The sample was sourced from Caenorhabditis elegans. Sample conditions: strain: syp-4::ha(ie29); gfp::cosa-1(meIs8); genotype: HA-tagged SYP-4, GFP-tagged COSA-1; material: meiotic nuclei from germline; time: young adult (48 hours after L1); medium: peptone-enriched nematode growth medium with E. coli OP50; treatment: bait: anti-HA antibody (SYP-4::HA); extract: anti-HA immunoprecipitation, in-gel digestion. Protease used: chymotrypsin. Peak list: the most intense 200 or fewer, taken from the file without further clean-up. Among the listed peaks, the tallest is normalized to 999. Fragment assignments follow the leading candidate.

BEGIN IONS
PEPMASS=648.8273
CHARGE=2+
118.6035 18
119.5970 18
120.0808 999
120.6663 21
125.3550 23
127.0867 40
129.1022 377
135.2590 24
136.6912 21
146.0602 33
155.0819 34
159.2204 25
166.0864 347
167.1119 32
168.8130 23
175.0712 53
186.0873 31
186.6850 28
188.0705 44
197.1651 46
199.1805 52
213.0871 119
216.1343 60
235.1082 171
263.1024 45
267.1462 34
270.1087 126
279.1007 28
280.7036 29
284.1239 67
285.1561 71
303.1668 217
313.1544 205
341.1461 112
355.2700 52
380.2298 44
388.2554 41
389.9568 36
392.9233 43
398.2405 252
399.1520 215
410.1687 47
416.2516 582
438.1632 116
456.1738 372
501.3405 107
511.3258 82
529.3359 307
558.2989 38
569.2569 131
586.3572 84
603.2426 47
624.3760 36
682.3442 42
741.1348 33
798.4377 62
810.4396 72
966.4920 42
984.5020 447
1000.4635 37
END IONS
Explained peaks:
166.0864  y1 +F
313.1544  y2 +F
175.0712  b2 +SS
303.1668  b3 +K
416.2516  b4 +I
529.3359  b5 +I
586.3572  b6 +G
798.4377  b8 +PD
984.5020  b10 +AD
410.1687  y3-H2O
285.1561  b3-H2O
398.2405  b4-H2O
511.3258  b5-H2O
966.4920  b10-H2O
388.2554  a4
501.3405  a5
127.0867  internal GP-CO
155.0819  internal GP
213.0871  internal PD
216.1343  internal SK
235.1082  internal DF-CO
263.1024  internal DF
270.1087  internal GPD
284.1239  internal PDA
341.1461  internal GPDA
355.2700  internal KII
399.1520  internal PDAD
120.0808  F immonium
Match: SSKIIGPDADFF (secure)
Modifications: none; Formula: C60H89N13O19; Monoisotopic mass: 1295.6398 Da; Error: +0.2 ppm; Cleavages seen: 8 of 11; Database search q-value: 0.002; From protein: T-complex protein 1 subunit alpha (cct-1, P41988); Location: 161-172; Neutral mass: 1295.640 Da; Peptide ends: one end was not made by the enzyme